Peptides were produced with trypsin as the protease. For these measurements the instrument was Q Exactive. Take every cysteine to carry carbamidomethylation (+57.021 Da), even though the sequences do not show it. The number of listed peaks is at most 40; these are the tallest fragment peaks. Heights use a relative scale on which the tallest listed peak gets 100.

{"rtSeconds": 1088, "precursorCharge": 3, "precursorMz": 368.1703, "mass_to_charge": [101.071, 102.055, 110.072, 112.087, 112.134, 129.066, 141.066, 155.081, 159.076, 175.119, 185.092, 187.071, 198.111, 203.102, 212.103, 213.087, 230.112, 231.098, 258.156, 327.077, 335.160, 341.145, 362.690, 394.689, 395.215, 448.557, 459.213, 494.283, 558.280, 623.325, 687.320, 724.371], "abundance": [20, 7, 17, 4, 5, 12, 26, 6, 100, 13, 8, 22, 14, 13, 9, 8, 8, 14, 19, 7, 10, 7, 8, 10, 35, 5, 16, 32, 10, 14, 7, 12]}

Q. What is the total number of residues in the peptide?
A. The peptide has 10 residues.

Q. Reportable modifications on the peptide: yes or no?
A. Yes. What should be reported: oxidation on M9.

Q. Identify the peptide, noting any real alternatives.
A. DAGATEVHM(+15.99)R (near certain)

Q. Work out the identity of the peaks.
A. {"y1 +R": 175.12, "y3 +HM(+15.99)": 459.21, "y3(2+)": 230.11, "y4 +V": 558.28, "y5 +E": 687.32, "y6(2+) +T": 394.69, "b2 +DA": 187.07, "y2-64": 258.16, "y3-64": 395.22, "y3-64(2+)": 198.11, "y4-64": 494.28, "y5-64": 623.33, "y5-18(2+)": 335.16, "y6-64": 724.37, "y6-64(2+)": 362.69, "a2": 159.08, "int AG-28": 101.07, "int AG": 129.07, "int TE-28": 203.10, "int TE-18": 213.09, "int TE": 231.10, "immonium E": 102.06, "immonium H": 110.07, "immonium R-17": 112.09}

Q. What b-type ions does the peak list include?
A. b2.

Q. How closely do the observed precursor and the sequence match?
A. theoretical_mz=368.1697; error=+1.6 ppm.

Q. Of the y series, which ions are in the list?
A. y1, y3, y4, y5 and y6.

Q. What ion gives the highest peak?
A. At m/z 159.076: a2, corresponding to the first 2 residues (DA), charge 1+, minus CO.